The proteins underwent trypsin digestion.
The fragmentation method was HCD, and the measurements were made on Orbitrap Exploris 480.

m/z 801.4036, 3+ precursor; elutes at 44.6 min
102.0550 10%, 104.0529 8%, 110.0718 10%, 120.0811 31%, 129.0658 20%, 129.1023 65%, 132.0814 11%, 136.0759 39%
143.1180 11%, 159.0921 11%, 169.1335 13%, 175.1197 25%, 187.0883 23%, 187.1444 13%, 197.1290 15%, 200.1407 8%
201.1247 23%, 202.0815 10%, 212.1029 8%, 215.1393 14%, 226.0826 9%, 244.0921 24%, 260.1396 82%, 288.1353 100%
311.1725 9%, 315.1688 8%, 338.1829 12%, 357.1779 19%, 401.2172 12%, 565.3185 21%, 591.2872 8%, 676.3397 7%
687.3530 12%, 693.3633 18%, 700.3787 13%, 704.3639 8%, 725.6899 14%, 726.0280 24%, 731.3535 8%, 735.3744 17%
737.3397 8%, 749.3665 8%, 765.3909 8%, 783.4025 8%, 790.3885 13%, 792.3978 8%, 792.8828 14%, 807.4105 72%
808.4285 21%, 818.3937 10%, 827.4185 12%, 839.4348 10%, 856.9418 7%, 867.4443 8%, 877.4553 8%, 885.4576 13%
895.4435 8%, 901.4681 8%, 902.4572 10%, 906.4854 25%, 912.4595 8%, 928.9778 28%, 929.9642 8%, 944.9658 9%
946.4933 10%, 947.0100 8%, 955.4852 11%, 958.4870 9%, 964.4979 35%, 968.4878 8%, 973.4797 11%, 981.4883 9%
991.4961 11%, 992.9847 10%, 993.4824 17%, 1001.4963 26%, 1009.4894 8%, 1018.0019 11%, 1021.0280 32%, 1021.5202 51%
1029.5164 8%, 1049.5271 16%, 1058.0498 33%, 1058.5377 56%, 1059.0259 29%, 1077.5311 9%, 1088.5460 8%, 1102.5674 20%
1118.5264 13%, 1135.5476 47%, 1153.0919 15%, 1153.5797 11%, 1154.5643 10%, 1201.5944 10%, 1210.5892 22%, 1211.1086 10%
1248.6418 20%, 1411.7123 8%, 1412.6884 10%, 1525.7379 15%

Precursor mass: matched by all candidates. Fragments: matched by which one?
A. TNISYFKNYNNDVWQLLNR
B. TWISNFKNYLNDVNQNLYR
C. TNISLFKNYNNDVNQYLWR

Final answer: B, TWISNFKNYLNDVNQNLYR. For the b and y ions, the match counts are 3 for A, 20 for B and 3 for C.

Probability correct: 99%
Fragment annotation: 120.0811 is immonium F, 136.0759 is immonium Y, 159.0921 is immonium W, 175.1197 is y1, 201.1247 is IS internal, 202.0815 is SN internal, 260.1396 is a2, 288.1353 is b2, 315.1688 is ISN internal, 338.1829 is y2, 401.2172 is b3, 565.3185 is y4, 676.3397 is y5-17, 693.3633 is y5, 731.3535 is b6-18, 749.3665 is b6, 790.3885 is y6-17, 807.4105 is y6, 827.4185 is y13^2, 877.4553 is b7, 906.4854 is y7, 973.4797 is b8-18, 991.4961 is b8, 992.9847 is y16-17^2, 993.4824 is y16-17^2 13C, 1001.4963 is y16^2, 1021.5202 is y8, 1049.5271 is y17-17^2, 1058.0498 is y17^2, 1118.5264 is y9-17, 1135.5476 is y9, 1154.5643 is b9, 1201.5944 is precursor^2, 1248.6418 is y10, 1411.7123 is y11, 1525.7379 is y12